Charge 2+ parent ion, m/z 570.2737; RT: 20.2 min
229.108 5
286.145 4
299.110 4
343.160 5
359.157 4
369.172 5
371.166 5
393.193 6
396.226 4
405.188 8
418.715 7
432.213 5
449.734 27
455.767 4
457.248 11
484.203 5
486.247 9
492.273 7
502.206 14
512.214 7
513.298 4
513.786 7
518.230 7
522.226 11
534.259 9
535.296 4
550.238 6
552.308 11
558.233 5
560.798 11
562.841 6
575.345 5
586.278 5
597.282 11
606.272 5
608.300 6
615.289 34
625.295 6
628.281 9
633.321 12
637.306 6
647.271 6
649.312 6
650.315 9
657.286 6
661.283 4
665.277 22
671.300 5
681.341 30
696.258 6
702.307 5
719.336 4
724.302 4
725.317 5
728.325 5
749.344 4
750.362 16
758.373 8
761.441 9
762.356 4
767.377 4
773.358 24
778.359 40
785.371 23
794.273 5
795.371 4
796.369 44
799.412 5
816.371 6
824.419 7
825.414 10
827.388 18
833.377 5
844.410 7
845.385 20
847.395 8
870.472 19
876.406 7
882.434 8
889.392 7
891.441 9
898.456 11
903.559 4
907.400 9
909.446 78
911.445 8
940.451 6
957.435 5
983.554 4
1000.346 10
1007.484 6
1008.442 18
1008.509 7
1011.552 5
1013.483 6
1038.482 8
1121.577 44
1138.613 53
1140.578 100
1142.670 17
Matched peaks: 552.31 (y4), 681.34 (y5 +E), 796.37 (y6 +D), 909.45 (y7 +I), 1038.48 (y8 +E), 845.39 (b7), 1008.44 (b8 +Y), 778.36 (y6-H2O), 891.44 (y7-H2O), 827.39 (b7-H2O), 486.25 (int IDEK), 502.21 (int DEKE)
Putative peptide: TEIDEKEYI
Match confidence: very likely
Elemental formula: C50H78N10O20
Precursor error: -5.7 ppm
Share of listed intensity explained: 26%
Backbone bonds with an ion: 7 of 8
Residues the ladder does not order: K6-E7

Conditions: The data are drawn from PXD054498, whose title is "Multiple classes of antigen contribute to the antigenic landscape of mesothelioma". The biological material was derived from Homo sapiens. Sample conditions: material: pleural effusion cells; clinical group: epithelioid malignant pleural mesothelioma; extract: HLA class I peptides (W6/32 immunoprecipitation). Digestion: none; peptides measured without protease treatment. The instrument in this experiment was Bruker Daltonics timsTOF series.